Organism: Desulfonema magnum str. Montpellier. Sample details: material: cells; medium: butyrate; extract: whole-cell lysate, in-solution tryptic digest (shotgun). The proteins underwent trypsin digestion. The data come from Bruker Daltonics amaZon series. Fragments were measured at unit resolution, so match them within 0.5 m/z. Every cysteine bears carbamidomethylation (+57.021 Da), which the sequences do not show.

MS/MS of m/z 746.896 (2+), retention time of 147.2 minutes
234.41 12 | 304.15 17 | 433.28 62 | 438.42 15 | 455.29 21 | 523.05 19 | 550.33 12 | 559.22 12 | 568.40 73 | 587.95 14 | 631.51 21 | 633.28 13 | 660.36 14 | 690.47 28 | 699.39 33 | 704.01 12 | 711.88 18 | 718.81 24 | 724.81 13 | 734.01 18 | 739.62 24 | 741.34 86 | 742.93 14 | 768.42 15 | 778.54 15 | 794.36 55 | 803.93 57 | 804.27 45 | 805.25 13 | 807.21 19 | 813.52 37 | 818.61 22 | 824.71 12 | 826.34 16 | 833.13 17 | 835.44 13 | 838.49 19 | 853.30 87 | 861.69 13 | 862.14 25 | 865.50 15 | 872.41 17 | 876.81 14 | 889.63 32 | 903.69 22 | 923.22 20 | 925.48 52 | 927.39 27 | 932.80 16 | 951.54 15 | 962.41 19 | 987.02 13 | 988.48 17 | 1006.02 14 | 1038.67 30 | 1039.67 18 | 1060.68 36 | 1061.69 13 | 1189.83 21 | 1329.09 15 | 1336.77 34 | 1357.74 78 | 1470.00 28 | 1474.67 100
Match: GVQGILMDFVEER
Match confidence: 99%
Mods: none
Formula: C65H105N17O21S
Bonds covered: 6 of 12
Protein match: Acyltransferase (dnm_088880, A0A975BW13)
Organism: Desulfonema magnum
Peak assignments:
m/z 304.15: y2
m/z 433.28: y3
m/z 438.42: b5-NH3
m/z 455.29: b5
m/z 550.33: b6-H2O
m/z 568.40: b6
m/z 699.39: b7
m/z 794.36: y6
m/z 925.48: y7
m/z 1038.67: y8
m/z 1039.67: y8 iso1
m/z 1060.68: b10
m/z 1061.69: b10 iso1
m/z 1189.83: b11
m/z 1336.77: y11